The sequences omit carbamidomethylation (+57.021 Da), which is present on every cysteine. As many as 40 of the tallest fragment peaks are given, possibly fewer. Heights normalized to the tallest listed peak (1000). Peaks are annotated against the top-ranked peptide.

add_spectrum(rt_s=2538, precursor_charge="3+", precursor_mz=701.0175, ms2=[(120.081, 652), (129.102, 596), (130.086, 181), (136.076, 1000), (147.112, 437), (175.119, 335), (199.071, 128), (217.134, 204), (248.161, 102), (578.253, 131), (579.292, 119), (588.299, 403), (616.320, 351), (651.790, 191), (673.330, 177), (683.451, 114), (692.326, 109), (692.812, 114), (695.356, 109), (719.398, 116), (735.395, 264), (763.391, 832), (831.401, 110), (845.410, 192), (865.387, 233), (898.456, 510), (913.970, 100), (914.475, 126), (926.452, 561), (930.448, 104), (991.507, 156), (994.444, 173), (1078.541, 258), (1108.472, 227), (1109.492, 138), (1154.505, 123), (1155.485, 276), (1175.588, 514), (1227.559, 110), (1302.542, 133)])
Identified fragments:
147.112 → y1 +K
248.161 → y2 +T
719.398 → y6
991.507 → y9 +GSQ
1078.541 → y10 +S
1175.588 → y11 +P
588.299 → y11++
616.320 → b6
763.391 → b7 +F
926.452 → b8 +Y
129.102 → y1-H2O
130.086 → y1-NH3
579.292 → y11-H2O++
735.395 → a7
898.456 → a8
120.081 → immonium F
136.076 → immonium Y
Best match: RFPASGFYPSGSQTQIETK
Reliability: 0.90
Alternatives: none
Modifications: none | Molecular formula: C94H141N25O30 | Calculated monoisotopic mass: 2100.0276 Da | Error: +1.5 ppm | Bond coverage: 8 of 18 | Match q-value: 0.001 | Source protein: Dystonin (Dst, Q91ZU6) | Protein positions: 6945-6963 | Neutral mass: 2100.031 Da | Residues whose order the peaks leave open: R1-G6, G11-Q13, T14-E17

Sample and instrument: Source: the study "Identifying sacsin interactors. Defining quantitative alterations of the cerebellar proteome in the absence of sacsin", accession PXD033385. Species listed for the study: Homo sapiens and Mus musculus. Sample conditions: strain: C57BL/6; material: cerebellum; genotype: Sacs knockout; extract: whole tissue lysate (8 M urea); method: Orbitrap Exploris 480. Enzymatic digestion was performed using trypsin. Fragment ions were generated by HCD.